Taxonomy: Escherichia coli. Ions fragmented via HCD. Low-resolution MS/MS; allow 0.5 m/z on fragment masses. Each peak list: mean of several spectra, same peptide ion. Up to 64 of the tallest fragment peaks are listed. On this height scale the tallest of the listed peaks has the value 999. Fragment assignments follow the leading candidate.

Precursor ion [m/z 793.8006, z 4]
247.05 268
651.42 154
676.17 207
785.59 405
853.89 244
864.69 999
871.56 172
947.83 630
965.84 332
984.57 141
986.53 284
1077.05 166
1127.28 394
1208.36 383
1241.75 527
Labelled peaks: 1127.28 = y21 2+, 965.84 = y18 2+, 853.89 = b16-H2O 2+, 676.17 = b6-H2O, 651.42 = y6 or y12 2+, 984.57 = y9
ID: SMDMTQPEGEHSAHEGM(+15.99)EGMDMSHAESAH
Certainty: less likely
Runners-up: SMDMTQPEGEHSAHEGMEGM(+15.99)DMSHAESAH - less likely; SMDMTQPEGEHSAHEGMEGMDM(+15.99)SHAESAH - less likely
The peaks do not settle the modification site.